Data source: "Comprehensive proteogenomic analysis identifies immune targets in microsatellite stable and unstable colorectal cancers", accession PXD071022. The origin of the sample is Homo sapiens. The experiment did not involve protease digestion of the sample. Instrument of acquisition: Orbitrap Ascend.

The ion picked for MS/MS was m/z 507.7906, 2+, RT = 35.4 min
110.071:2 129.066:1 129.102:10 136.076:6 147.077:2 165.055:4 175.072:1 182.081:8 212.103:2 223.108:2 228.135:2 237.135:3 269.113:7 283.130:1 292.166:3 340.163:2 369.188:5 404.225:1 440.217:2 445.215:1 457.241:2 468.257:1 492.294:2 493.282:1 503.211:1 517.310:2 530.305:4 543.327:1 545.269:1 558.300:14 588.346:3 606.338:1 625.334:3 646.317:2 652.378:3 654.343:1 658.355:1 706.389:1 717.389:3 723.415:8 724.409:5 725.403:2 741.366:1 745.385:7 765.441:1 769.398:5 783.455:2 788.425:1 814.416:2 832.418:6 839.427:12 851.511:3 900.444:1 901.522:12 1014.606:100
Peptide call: YKAAIVHNV
Probability: 90%
Modifications: none | Formula: C47H75N13O12 | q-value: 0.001 | From protein: E3 ubiquitin-protein ligase RNF13 (RNF13, O43567) | Protein positions: 116-124 | Measured neutral mass: 1013.567 Da
Interpreted peaks:
110.071 2 immonium H
129.066 1 ?
129.102 10 ?
136.076 6 immonium Y
147.077 2 ?
165.055 4 ?
175.072 1 ?
182.081 8 ?
212.103 2 ?
223.108 2 ?
228.135 2 ?
237.135 3 ?
269.113 7 ?
283.130 1 ?
292.166 3 b2
340.163 2 ?
369.188 5 y3
404.225 1 ?
440.217 2 ?
445.215 1 ?
457.241 2 ?
468.257 1 y4
492.294 2 ?
493.282 1 ?
503.211 1 ?
517.310 2 ?
530.305 4 ?
543.327 1 ?
545.269 1 ?
558.300 14 ?
588.346 3 ?
606.338 1 ?
625.334 3 ?
646.317 2 ?
652.378 3 y6
654.343 1 ?
658.355 1 ?
706.389 1 y7-NH3
717.389 3 ?
723.415 8 y7
724.409 5 ?
725.403 2 ?
741.366 1 ?
745.385 7 ?
765.441 1 b7-H2O
769.398 5 ?
783.455 2 b7
788.425 1 ?
814.416 2 ?
832.418 6 ?
839.427 12 ?
851.511 3 y8
900.444 1 ?
901.522 12 ?
1014.606 100 ?
Probably co-isolated: SSDVRTVSY (2+, m/z 507.25): b2 (175.072); y1 (182.081); y2 (269.113); b5 (545.269); y5 (625.334); b6 (646.317); b7 (745.385); b8 (832.418); y7 (839.427)